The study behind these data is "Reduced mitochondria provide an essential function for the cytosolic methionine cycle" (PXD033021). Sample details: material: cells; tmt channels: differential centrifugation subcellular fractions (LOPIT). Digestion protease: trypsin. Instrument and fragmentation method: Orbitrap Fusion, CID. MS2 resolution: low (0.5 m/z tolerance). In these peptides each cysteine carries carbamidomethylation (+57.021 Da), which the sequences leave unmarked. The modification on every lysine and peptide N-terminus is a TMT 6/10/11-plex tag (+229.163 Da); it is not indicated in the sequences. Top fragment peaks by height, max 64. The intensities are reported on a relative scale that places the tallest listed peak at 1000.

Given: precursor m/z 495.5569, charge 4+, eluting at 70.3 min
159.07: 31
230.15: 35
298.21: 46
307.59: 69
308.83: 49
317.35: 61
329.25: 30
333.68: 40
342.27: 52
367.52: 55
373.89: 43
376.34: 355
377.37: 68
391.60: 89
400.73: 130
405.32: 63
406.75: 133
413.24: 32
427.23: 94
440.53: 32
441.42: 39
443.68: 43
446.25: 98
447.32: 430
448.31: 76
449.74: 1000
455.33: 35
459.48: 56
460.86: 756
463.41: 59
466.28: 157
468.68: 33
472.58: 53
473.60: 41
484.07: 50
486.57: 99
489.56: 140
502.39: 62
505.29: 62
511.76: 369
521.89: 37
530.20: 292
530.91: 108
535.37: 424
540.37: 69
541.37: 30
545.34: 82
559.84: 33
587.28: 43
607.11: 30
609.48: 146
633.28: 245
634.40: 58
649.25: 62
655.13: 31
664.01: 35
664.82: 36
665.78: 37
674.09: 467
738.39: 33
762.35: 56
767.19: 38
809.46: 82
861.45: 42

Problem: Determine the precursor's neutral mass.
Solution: Neutral mass = 4 × (m/z − 1.00728) = 1978.198 Da.

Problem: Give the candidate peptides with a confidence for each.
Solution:
#1 VHPKPTVEWAK - 99%

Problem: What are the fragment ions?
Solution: 159.07 W immonium; 329.25 b1; 376.34 y1; 377.37 y1 M+1; 406.75 b7^3+; 447.32 y2; 449.74 b8^3+; 460.86 b4^2+; 466.28 b2; 511.76 b9^3+; 530.20 y7^2+; 535.37 a3; 545.34 b3-H2O or y10-H2O^3+; 559.84 b6^2+; 609.48 b7^2+; 633.28 y3; 634.40 y3 M+1; 674.09 b8^2+; 762.35 y4; 861.45 y5

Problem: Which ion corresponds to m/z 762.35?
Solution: m/z 762.35, ion y4, the last 4 residues (EWAK), charge 1+.

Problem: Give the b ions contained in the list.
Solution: b1, b2, b4, b6, b7, b8 and b9.

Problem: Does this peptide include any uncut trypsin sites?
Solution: Count: 0.